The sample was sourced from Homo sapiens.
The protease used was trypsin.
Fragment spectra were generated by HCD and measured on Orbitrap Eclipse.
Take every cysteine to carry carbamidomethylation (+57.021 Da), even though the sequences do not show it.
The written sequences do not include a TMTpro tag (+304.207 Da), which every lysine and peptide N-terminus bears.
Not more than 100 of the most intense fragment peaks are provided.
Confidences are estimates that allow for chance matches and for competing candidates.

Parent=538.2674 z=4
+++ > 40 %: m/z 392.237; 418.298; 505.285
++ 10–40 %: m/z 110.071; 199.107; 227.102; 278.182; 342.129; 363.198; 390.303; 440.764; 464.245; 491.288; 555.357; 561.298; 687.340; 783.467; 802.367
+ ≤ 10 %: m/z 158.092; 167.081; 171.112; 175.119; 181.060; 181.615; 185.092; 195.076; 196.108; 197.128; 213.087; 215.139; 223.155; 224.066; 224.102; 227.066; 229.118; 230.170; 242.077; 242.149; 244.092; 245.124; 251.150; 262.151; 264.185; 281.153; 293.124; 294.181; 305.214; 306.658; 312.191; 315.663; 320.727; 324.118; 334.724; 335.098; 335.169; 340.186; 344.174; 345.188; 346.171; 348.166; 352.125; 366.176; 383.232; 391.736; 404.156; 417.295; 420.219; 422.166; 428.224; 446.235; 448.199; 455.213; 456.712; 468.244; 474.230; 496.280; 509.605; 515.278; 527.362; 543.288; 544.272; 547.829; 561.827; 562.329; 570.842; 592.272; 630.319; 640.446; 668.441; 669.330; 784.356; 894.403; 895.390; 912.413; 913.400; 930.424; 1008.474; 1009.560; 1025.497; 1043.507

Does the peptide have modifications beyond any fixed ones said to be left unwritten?
Yes, specifically phosphorylation on S11.

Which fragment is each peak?
392.237 b4++, 418.298 b1, 505.285 b6++, 555.357 b2, 278.182 b2++, 464.245 y4, 783.467 b4, 227.102 internal PE, 687.340 y7-H3PO4, 802.367 y8-H3PO4, 561.298 y5, 110.071 imm. H, 363.198 y3, 440.764 b5++, 199.107 internal PT, 390.303 a1, 342.129 internal DPE, 668.441 b3, 281.153 y5++, 175.119 y1, 344.174 y7-H3PO4++, 315.663 y6-H3PO4++, 340.186 internal PEI, 305.214 whole tag, 527.362 a2, 930.424 y9-H3PO4, 262.151 y2, 185.092 internal DP-CO, 366.176 internal HID, 213.087 internal DP, 334.724 b3++, 562.329 b7++ isotope, 561.827 b7++, 245.124 y2-NH3, 446.235 y4-H2O, 640.446 a3, 543.288 y5-H2O, 158.092 y1-NH3, 455.213 internal IDPE, 1043.507 y10-H3PO4, 1009.560 b6, 324.118 internal DPE-H2O, 251.150 internal HI, 630.319 y6-H3PO4, 244.092 internal QD, 346.171 y3-NH3, 383.232 b4-H2O++, 171.112 internal PT-CO, 345.188 y3-H2O, 242.149 internal IQ, 468.244 internal PEIQ, 223.155 internal HI-CO, 229.118 internal ID, 496.280 b6-H2O++, 544.272 y5-NH3

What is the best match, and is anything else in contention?
1. IHIDPEIQDGS(+79.97)PTTSR (99%)

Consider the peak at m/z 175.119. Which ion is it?
You are looking at y1 at m/z 175.119, which corresponds to the last residue (R), charge 1+.

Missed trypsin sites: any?
None present.

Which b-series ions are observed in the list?
b1, b2, b3, b4, b5, b6 and b7.

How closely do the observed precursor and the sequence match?
By calculation the m/z is 538.2667, which means an error of +1.3 ppm.